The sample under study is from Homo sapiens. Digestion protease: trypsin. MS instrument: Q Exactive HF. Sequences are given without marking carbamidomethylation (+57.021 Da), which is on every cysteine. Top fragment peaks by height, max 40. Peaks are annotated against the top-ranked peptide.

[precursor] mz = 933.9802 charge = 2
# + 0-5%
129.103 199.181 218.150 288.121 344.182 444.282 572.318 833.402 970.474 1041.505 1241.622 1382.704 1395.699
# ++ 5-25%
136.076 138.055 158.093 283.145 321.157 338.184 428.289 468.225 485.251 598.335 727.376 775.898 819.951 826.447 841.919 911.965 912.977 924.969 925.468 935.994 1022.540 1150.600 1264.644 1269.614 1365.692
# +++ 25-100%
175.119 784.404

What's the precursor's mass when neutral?
Taking the proton mass 1.00728 off the m/z and then multiplying by 2 gives 1865.946 Da.

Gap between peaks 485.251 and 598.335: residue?
A gap of 113.084 fits leucine or isoleucine (L/I), residue mass 113.084.

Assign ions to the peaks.
y1 (175.119) | y2 (338.184) | y3 (485.251) | y4 (598.335) | y5 (727.376) | y6 (826.447) | y14^2 (784.404) | y15^2 (841.919) | b11 (1041.505) | b13 (1269.614) | b14 (1382.704) | y1-NH3 (158.093) | y2-NH3 (321.157) | y3-NH3 (468.225) | y8-NH3 (1022.540) | y9-NH3 (1150.600) | y10-NH3 (1264.644) | y15-NH3^2 (833.402) | a13 (1241.622) | precursor-H2O^2 (924.969) | precursor-NH3^2 (925.468) | imm Y (136.076)

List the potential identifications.
LADGGATNQGRVEIFYR
ID confidence: high
Runners-up: -

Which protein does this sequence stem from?
Galectin-3-binding protein (LGALS3BP, Q08380), residues 26 to 42.